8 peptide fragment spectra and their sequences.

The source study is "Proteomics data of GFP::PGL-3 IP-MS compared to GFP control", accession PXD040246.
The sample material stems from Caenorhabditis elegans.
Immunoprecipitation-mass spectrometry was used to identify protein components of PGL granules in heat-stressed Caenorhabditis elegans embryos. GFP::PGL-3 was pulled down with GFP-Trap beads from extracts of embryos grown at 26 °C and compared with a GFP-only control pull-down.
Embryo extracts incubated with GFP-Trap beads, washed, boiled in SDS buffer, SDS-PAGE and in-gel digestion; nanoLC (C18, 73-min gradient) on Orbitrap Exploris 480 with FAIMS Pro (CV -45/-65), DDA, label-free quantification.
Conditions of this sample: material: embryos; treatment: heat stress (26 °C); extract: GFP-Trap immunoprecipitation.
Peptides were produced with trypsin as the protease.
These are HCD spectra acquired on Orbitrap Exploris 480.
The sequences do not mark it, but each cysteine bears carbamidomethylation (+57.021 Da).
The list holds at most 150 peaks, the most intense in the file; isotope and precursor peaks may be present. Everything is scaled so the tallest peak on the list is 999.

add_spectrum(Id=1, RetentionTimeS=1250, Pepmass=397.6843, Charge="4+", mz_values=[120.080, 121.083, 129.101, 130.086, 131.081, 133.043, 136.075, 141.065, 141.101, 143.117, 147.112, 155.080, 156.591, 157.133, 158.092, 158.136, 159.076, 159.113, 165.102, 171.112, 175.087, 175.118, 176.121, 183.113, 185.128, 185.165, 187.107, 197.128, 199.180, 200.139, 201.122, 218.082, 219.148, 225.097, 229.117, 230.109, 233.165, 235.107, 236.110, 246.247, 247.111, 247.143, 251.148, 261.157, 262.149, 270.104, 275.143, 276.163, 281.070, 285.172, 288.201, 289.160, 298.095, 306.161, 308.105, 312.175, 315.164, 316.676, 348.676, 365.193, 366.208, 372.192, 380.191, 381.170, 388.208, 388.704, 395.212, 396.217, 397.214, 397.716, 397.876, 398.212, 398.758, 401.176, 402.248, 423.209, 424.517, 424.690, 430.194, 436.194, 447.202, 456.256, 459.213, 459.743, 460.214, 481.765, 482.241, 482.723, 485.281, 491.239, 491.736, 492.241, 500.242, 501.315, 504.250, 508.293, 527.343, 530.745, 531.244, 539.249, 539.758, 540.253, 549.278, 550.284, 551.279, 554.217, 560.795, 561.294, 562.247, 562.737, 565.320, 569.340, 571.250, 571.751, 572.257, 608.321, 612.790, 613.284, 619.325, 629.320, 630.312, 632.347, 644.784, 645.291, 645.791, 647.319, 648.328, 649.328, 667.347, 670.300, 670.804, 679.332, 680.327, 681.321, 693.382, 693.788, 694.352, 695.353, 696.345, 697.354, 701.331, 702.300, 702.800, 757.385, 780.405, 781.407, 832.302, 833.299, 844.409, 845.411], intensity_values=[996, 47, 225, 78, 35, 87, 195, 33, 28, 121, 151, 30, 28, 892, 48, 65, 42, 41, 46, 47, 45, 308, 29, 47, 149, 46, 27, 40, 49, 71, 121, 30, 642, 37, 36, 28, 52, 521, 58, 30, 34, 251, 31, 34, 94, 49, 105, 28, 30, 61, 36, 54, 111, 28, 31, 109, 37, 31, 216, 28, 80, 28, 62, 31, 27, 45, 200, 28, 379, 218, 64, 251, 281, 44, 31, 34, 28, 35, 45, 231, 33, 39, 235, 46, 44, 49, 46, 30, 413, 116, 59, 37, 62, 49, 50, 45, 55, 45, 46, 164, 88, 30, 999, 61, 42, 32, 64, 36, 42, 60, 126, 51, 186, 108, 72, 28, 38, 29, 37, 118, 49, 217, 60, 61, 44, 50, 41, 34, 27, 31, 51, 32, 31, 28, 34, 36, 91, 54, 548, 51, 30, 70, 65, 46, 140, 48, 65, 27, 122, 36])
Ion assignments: 120.080 is imm F, 121.083 is imm F iso1, 133.043 is imm C(cam), 156.591 is y2 2+, 157.133 is a2, 158.092 is y1-NH3, 158.136 is a2 iso1, 175.118 is y1, 176.121 is y1 iso1, 185.128 is b2, 230.109 is y3 2+, 312.175 is y2, 315.164 is y5 2+, 381.170 is y9 3+, 395.212 is y3-CH4SO, 396.217 is y3-CH4SO iso1, 430.194 is y10 3+, 459.213 is y3, 460.214 is y3 iso1, 482.723 is y8-NH3 2+, 491.239 is y8 2+, 491.736 is y8 2+ iso1, 492.241 is y8 2+ iso2, 539.249 is y9-CH4SO 2+, 562.247 is y9-H2O 2+, 562.737 is y9-NH3 2+, 565.320 is y5-CH4SO, 571.250 is y9 2+, 571.751 is y9 2+ iso1, 572.257 is y9 2+ iso2, 612.790 is y10-CH4SO 2+, 629.320 is y5, 644.784 is y10 2+, 645.291 is y10 2+ iso1, 645.791 is y10 2+ iso2, 670.300 is y11-CH4SO 2+, 693.382 is y6-CH4SO, 693.788 is y11-NH3 2+, 702.300 is y11 2+, 702.800 is y11 2+ iso1, 757.385 is y6, 780.405 is y7-CH4SO, 781.407 is y7-CH4SO iso1, 844.409 is y7, 845.411 is y7 iso1
Sequence: ALDFCHSQGIM[+15.9949]HR - firm, 99%
Formula: C66H102N22O20S2

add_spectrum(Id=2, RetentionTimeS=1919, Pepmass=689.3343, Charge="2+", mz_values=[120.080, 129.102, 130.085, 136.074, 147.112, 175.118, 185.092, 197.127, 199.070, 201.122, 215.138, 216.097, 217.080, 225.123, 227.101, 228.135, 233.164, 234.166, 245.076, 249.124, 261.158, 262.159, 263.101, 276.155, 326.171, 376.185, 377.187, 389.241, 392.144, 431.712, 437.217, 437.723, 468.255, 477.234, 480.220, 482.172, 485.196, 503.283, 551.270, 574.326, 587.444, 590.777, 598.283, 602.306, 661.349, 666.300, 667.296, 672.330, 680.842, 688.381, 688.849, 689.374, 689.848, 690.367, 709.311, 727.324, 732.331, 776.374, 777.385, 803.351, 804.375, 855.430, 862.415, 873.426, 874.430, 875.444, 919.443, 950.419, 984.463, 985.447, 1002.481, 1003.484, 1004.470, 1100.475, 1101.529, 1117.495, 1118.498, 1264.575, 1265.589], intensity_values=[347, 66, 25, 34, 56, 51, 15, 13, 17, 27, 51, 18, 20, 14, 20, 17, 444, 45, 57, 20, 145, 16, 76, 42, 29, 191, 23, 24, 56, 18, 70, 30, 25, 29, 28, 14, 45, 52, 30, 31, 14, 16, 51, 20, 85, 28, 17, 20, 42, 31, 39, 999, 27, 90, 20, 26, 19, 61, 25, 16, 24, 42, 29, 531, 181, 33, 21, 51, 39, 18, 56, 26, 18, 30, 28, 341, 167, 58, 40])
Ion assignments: 120.080 is imm F, 129.102 is y1-H2O, 130.085 is y1-NH3, 147.112 is y1, 217.080 is internal DE-CO, 227.101 is internal EP, 228.135 is internal NI, 233.164 is a2, 234.166 is a2 iso1, 245.076 is internal DE, 261.158 is b2, 262.159 is b2 iso1, 263.101 is internal FD, 276.155 is y2, 376.185 is b3, 377.187 is b3 iso1, 389.241 is y3, 392.144 is internal FDE, 437.217 is y8 2+, 437.723 is y8 2+ iso1, 485.196 is internal PDSAN, 503.283 is y4, 598.283 is internal PDSANI, 661.349 is y6, 776.374 is y7, 873.426 is y8, 874.430 is y8 iso1, 984.463 is y9-H2O, 985.447 is y9-NH3, 1002.481 is y9, 1003.484 is y9 iso1, 1100.475 is y10-NH3, 1117.495 is y10, 1118.498 is y10 iso1, 1264.575 is y11, 1265.589 is y11 iso1
Sequence: LFDEPDSANIEK - good, 90%
Formula: C60H92N14O23

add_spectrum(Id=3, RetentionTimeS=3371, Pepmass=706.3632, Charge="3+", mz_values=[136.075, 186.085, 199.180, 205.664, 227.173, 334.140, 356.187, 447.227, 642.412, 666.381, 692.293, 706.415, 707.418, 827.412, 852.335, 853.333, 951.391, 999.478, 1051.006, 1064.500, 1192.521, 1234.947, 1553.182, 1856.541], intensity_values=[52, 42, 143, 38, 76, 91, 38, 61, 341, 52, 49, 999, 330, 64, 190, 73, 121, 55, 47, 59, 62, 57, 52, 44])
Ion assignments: 199.180 is a2, 227.173 is b2, 692.293 is y5, 852.335 is y6, 853.333 is y6 iso1, 951.391 is y7, 1064.500 is y8, 1192.521 is y9
Sequence: IIPSNISSIQLVCDELCR - good, 90%
Formula: C89H153N25O30S2

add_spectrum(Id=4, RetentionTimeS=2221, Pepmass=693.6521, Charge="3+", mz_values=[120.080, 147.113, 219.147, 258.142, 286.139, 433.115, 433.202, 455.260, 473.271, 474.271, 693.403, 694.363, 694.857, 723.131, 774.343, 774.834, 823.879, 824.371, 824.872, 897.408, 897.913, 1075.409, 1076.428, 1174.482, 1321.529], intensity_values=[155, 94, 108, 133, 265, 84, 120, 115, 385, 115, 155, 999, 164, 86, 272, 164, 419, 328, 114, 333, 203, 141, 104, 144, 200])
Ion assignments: 120.080 is imm F, 147.113 is y1, 258.142 is a3, 286.139 is b3, 433.202 is b4, 455.260 is y4-H2O, 473.271 is y4, 474.271 is y4 iso1, 774.343 is y13 2+, 823.879 is y14 2+, 897.408 is y15 2+, 897.913 is y15 2+ iso1
Sequence: GDIFVDCIDRDNADPTQK - good, 90%
Formula: C86H135N25O33S

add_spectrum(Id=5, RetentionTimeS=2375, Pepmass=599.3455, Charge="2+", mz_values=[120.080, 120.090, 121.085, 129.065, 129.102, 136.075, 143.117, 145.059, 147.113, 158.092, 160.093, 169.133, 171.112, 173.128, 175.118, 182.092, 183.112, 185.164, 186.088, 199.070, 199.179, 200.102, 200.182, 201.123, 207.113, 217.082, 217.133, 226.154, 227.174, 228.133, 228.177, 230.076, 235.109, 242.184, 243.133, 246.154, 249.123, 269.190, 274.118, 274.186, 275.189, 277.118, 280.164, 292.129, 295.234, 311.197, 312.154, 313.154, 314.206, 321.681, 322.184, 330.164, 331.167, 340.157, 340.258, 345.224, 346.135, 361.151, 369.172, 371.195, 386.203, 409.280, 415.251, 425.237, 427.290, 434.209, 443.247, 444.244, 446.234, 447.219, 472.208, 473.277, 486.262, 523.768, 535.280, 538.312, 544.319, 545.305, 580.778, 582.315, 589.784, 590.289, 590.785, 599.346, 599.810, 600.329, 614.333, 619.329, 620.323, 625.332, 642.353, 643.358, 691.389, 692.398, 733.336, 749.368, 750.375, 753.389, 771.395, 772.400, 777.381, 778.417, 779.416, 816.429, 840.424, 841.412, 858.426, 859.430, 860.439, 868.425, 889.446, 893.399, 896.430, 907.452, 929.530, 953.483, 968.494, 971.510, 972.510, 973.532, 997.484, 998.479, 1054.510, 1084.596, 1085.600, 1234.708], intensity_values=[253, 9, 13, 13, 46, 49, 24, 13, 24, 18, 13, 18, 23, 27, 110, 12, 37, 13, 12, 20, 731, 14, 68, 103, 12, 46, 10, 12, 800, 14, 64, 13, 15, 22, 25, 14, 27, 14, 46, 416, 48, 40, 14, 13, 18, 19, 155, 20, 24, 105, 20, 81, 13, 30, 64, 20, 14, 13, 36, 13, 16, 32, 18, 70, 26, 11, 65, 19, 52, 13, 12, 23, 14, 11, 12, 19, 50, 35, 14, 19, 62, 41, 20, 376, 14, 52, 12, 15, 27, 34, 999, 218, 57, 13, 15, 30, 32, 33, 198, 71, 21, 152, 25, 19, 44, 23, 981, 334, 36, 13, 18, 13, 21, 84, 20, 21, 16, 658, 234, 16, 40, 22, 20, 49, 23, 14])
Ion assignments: 158.092 is y1-NH3, 173.128 is internal IS-CO, 175.118 is y1, 183.112 is internal IS-H2O, 199.070 is internal SE-H2O, 199.179 is a2, 200.182 is a2 iso1, 201.123 is internal IS, 217.082 is internal SE, 227.174 is b2, 228.177 is b2 iso1, 274.186 is y2, 275.189 is y2 iso1, 312.154 is internal ISE-H2O, 313.154 is internal ISE-H2O iso1, 314.206 is internal LIS, 321.681 is y6 2+, 322.184 is y6 2+ iso1, 330.164 is internal ISE, 331.167 is internal ISE iso1, 340.258 is b3, 386.203 is y7 2+, 409.280 is b4-H2O, 427.290 is b4, 443.247 is internal LISE, 446.234 is y4, 486.262 is y9 2+, 545.305 is y5, 599.346 is precursor 2+, 625.332 is y6-NH3, 642.353 is y6, 643.358 is y6 iso1, 753.389 is y7-H2O, 771.395 is y7, 772.400 is y7 iso1, 840.424 is y8-H2O, 858.426 is y8, 859.430 is y8 iso1, 860.439 is y8 iso2, 971.510 is y9, 972.510 is y9 iso1, 1084.596 is y10, 1085.600 is y10 iso1
Sequence: LLISEPVGDVR - firm, 99%
Formula: C53H92N14O17

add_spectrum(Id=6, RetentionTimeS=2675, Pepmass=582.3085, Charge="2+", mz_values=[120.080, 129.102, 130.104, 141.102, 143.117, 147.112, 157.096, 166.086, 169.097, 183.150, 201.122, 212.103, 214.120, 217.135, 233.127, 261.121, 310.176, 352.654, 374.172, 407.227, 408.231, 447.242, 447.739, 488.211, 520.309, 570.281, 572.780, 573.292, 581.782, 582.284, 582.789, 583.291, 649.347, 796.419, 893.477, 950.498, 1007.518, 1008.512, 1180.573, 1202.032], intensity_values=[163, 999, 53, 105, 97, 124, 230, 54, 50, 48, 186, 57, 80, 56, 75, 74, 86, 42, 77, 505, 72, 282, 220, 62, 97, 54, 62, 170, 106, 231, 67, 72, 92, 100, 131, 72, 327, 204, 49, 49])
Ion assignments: 120.080 is imm F, 129.102 is a2, 130.104 is a2 iso1, 147.112 is y1, 157.096 is b2, 212.103 is internal GGP, 214.120 is b3, 233.127 is internal PY-CO, 261.121 is internal PY, 310.176 is y2, 374.172 is internal PFE, 407.227 is y3, 408.231 is y3 iso1, 447.242 is y7 2+, 447.739 is y7 2+ iso1, 520.309 is y4, 573.292 is precursor-H2O 2+, 649.347 is y5, 796.419 is y6, 893.477 is y7, 950.498 is y8, 1007.518 is y9
Sequence: GVGGPFEIPYK - firm, 99%
Formula: C56H82N12O15

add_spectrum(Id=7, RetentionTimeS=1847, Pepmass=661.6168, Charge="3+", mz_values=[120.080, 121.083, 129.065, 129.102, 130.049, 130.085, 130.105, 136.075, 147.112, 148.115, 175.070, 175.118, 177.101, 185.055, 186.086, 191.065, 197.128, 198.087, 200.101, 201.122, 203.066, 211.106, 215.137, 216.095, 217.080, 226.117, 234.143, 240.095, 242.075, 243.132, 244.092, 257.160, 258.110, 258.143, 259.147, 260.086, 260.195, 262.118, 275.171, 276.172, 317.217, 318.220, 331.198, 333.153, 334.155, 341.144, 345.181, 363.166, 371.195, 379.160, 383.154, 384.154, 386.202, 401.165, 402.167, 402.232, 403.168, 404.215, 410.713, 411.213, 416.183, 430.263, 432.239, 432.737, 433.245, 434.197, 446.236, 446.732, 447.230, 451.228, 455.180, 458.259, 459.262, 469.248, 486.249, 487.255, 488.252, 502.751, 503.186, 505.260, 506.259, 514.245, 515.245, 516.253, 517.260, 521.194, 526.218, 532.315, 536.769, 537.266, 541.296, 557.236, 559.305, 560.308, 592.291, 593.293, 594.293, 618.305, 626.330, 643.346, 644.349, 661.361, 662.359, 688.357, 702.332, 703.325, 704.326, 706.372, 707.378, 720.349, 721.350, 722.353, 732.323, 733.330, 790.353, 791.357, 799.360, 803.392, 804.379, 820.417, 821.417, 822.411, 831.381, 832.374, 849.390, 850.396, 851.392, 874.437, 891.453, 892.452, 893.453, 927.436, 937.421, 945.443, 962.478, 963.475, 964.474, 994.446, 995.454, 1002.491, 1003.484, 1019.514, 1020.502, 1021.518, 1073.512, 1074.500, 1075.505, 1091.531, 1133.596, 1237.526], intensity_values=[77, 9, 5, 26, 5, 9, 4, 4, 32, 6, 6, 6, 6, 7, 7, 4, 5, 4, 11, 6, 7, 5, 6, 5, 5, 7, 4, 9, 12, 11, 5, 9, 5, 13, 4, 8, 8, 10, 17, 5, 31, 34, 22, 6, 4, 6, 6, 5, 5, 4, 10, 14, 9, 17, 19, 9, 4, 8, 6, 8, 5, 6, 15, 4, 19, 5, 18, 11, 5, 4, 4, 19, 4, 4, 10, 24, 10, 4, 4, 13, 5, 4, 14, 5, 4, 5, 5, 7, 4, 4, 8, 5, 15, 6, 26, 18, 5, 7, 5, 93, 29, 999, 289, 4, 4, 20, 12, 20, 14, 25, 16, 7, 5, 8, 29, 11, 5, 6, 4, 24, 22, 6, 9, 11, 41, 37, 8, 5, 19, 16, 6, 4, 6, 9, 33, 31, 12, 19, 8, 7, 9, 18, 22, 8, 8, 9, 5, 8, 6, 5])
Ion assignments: 120.080 is imm F, 121.083 is imm F iso1, 129.102 is y1-H2O, 130.085 is y1-NH3, 130.105 is y1-H2O iso1, 147.112 is y1, 148.115 is y1 iso1, 175.070 is a2, 185.055 is b2-H2O, 203.066 is b2, 234.143 is y2, 242.075 is b3-H2O, 260.086 is b3, 262.118 is internal GFG, 331.198 is y3, 333.153 is internal QGF, 341.144 is internal PQD, 402.232 is y4, 503.186 is b6-H2O, 521.194 is b6, 618.305 is y6, 733.330 is y7, 790.353 is y8, 791.357 is y8 iso1, 937.421 is y9, 994.446 is y10, 995.454 is y10 iso1, 1237.526 is y12
Sequence: DSGFGGPQDQGFGDTDAPSK - firm, 99%
Formula: C83H119N23O34

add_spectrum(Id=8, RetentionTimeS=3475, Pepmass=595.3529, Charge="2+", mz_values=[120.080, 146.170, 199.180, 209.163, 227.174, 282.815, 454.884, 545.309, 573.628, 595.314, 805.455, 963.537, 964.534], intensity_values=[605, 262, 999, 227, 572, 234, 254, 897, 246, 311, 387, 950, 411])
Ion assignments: 120.080 is imm F, 199.180 is a2, 209.163 is b2-H2O, 227.174 is b2, 545.309 is y5, 805.455 is y7, 963.537 is y9, 964.534 is y9 iso1
Sequence: LLSAFLPGMIK - good, 90%
Formula: C57H96N12O13S